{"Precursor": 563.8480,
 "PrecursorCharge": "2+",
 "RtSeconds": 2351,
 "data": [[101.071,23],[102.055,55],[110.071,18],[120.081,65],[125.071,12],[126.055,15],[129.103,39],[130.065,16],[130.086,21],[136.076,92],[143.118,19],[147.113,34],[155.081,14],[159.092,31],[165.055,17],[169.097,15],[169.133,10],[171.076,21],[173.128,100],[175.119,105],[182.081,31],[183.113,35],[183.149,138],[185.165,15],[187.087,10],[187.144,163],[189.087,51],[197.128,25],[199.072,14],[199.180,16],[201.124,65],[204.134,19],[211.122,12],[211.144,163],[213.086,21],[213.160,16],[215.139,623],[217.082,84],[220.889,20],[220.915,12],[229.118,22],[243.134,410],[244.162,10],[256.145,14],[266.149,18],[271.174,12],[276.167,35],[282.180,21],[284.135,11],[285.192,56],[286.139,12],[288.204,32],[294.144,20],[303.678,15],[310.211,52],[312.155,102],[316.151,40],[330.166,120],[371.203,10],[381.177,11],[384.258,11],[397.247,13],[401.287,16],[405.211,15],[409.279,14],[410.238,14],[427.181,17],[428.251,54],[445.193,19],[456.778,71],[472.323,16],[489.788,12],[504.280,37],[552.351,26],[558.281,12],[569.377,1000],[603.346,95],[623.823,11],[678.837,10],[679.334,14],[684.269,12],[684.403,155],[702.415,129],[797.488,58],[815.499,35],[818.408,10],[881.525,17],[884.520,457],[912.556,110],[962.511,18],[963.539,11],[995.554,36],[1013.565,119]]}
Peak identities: 102.06 = E immonium, 175.12 = y1, 187.14 = a2, 197.13 = b2-H2O, 215.14 = b2, 276.17 = y2, 310.21 = int. PLV, 312.16 = int. VET-H2O, 330.17 = int. VET, 405.21 = y3, 409.28 = int. PLVV, 456.78 = y8²⁺, 504.28 = y4, 603.35 = y5, 684.40 = y6-H2O, 702.42 = y6, 797.49 = y7-H2O, 815.50 = y7, 912.56 = y8
Proposed sequence: TIPLVVVETR 0.99
Modifications: none | Error: +5.0 ppm | Bond coverage: 8 of 9 | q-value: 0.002 | Specificity: one end was not made by the enzyme | Order not fixed by the main ion series: T1-I2

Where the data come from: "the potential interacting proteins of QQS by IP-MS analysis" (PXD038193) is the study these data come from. Organism of origin: Arabidopsis thaliana. Sample conditions: material: anthers; time: flower stage 12-15; genotype: QQS overexpression (35S:QQS-Flag); extract: anti-FLAG immunoprecipitation. Peptides were produced with trypsin as the protease. Spectra were recorded on LTQ using HCD fragmentation.